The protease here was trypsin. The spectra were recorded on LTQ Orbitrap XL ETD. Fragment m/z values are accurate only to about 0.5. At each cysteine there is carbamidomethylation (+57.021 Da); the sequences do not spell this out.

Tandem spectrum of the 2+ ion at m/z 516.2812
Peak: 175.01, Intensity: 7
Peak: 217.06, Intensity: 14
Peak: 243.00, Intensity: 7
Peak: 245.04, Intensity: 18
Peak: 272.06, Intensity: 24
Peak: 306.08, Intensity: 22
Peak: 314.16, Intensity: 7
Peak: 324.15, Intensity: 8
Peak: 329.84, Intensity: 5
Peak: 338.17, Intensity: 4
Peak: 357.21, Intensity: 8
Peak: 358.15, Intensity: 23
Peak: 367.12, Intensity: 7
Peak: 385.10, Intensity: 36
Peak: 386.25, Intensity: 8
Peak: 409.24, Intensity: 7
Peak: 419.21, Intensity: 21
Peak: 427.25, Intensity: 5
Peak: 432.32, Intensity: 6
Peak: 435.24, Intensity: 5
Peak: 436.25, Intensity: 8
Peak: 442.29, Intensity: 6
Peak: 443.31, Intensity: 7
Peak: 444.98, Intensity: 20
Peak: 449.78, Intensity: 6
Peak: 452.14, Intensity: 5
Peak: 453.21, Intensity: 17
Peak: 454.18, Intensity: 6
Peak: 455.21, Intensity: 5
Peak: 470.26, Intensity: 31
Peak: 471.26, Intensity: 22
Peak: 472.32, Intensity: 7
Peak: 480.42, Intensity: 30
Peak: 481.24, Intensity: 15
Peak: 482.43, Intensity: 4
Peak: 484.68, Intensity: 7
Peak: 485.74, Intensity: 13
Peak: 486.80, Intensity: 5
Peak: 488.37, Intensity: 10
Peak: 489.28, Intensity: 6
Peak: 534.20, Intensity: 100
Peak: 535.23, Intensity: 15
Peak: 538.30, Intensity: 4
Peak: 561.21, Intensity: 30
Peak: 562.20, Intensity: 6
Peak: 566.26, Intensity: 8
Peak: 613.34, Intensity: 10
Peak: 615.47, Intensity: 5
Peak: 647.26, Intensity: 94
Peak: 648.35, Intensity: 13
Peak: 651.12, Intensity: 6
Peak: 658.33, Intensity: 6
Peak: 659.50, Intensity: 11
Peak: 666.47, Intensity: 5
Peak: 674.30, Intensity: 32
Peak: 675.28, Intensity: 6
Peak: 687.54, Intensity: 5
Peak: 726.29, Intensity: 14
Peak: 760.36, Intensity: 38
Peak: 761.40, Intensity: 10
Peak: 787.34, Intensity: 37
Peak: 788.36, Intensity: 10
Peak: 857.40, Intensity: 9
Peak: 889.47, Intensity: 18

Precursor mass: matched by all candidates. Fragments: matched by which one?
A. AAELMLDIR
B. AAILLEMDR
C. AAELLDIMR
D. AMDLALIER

Final answer: C, AAELLDIMR.

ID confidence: 99%
Peak identities:
* 534.20 = y4
* 647.26 = y5
* 760.36 = y6
* 385.10 = b4
* 272.06 = b3
* 306.08 = y2
* 419.21 = y3
* 889.47 = y7
* 535.23 = y4 13C
* 726.29 = b7
* 648.35 = y5 13C
* 761.40 = y6 13C
* 613.34 = b6
* 857.40 = b8
* 324.15 = y5^2
* 386.25 = b4 13C
* 175.01 = y1
* 367.12 = b4-18